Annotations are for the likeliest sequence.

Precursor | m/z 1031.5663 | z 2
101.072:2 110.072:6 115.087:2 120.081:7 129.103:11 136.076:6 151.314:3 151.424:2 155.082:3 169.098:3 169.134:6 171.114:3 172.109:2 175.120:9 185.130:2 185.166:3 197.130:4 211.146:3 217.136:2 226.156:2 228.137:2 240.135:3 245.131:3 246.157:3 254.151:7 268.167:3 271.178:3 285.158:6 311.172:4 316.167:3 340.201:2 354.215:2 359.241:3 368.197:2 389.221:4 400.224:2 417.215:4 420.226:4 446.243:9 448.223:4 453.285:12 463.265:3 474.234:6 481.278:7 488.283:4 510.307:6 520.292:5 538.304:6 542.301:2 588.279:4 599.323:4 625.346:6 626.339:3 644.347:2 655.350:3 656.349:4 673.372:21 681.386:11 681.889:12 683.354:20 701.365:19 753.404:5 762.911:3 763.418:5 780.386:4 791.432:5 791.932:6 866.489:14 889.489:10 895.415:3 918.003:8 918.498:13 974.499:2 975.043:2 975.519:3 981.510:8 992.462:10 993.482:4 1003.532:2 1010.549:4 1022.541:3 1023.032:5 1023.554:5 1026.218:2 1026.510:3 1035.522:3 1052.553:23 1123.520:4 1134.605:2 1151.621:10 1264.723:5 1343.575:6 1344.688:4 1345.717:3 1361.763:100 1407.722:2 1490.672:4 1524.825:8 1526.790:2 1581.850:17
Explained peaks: {"y1 +R": 175.120, "y2 +A": 246.157, "y3 +L": 359.241, "y4 +E": 488.283, "y5 +H": 625.346, "y6 +Q": 753.404, "y7 +I": 866.489, "y8 +D": 981.510, "y9 +A": 1052.553, "y10 +V": 1151.621, "y11 +L": 1264.723, "y12 +P": 1361.763, "y12^2": 681.386, "y13 +Y": 1524.825, "y13^2": 762.911, "y14 +G": 1581.850, "y14^2": 791.432, "y16^2 +PV": 889.489, "y17^2 +G": 918.003, "b3 +GGI": 228.137, "b4 +G": 285.158, "b6 +PV": 481.278, "b7 +G": 538.304, "b8 +Y": 701.365, "y9-NH3": 1035.522, "y10-NH3": 1134.605, "b6-H2O": 463.265, "b7-H2O": 520.292, "b8-H2O": 683.354, "a6": 453.285, "a7": 510.307, "a8": 673.372, "int(GP)": 155.082, "int(PV-CO)": 169.134, "int(GI)": 171.114, "int(LA)": 185.130, "int(PV)": 197.130, "int(PL)": 211.146, "int(GPV)": 254.151, "int(IGP)": 268.167, "int(GPVG)": 311.172, "int(PVGY)": 417.215, "imm. Q": 101.072, "imm. H": 110.072, "imm. Y": 136.076, "y12^2 isotope": 681.889, "y13^2 isotope": 763.418, "y14^2 isotope": 791.932, "y17^2 isotope": 918.498}
Top hit: GGIGPVGYPLVADIQHELAR, probability 99%
Modifications: none
Monoisotopic mass: 2061.1007 Da
Mass error: +8.4 ppm
Explained intensity: 72%
Cleavages seen: 16 of 19
From protein: Thioredoxin peroxidase (DVU_2247, Q729V1)
Protein's organism: Nitratidesulfovibrio vulgaris
Residues whose order the peaks leave open: G1-I3, P5-V6

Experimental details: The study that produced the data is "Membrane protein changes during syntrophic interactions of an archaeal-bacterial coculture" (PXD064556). The study covers Nitratidesulfovibrio vulgaris str. Hildenborough and Methanococcus maripaludis S2. The sample: material: whole cells; medium: CCMA medium, anaerobic, 37 °C; time: stationary phase. The digesting enzyme was trypsin. Acquisition: HCD on Orbitrap Exploris 480.